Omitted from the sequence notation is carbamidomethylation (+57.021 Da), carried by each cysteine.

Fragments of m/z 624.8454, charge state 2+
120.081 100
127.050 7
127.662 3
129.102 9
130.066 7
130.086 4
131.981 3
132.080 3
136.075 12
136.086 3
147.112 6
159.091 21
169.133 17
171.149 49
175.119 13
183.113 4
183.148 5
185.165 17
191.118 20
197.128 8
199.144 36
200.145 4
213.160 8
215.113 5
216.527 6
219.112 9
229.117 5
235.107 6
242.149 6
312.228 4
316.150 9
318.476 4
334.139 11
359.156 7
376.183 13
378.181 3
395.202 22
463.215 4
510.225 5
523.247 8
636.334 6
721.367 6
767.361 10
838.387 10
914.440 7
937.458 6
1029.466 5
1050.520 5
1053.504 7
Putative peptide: VVIVSDLFNDK
Reliability: firm, 99%
Chemical formula: C57H93N13O18; Explained intensity: 56%; Taxon: Proteus mirabilis; Neutral mass: 1247.676 Da; Residues the ladder does not order: S5-D6, N9-D10
Peak labels:
120.081 100 imm F
127.050 7 ?
127.662 3 ?
129.102 9 y1-H2O+
130.066 7 ?
130.086 4 y1-NH3+
131.981 3 ?
132.080 3 ?
136.075 12 ?
136.086 3 ?
147.112 6 y1+
159.091 21 ?
169.133 17 ?
171.149 49 a2+
175.119 13 ?
183.113 4 ?
183.148 5 ?
185.165 17 int(VI-CO)
191.118 20 ?
197.128 8 ?
199.144 36 b2+
200.145 4 b2+ 13C
213.160 8 int(VI)
215.113 5 ?
216.527 6 ?
219.112 9 ?
229.117 5 int(DL)
235.107 6 ?
242.149 6 ?
312.228 4 b3+
316.150 9 int(SDL)
318.476 4 ?
334.139 11 ?
359.156 7 y3-NH3+
376.183 13 y3+
378.181 3 ?
395.202 22 ?
463.215 4 int(SDLF)
510.225 5 ?
523.247 8 y4+
636.334 6 y5+
721.367 6 ?
767.361 10 ?
838.387 10 y7+
914.440 7 ?
937.458 6 y8+
1029.466 5 ?
1050.520 5 ?
1053.504 7 ?
Another precursor seems to contribute: FADFGSLDYGR, charge 2, m/z 624.29; its peaks: 175.12 is y1+, 219.11 is b2+, 334.14 is b3+, 395.20 is y3+, 767.36 is y7+, 914.44 is y8+, 1029.47 is y9+

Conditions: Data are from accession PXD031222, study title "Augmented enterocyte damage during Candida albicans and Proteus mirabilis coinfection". Species in the dataset: Candida albicans and Proteus mirabilis HI4320. Conditions of this sample: strain: HI4320; medium: KBM cell culture medium; treatment: none (unconditioned medium); time: 5 h. Cleaved with trypsin. Run on Q Exactive HF.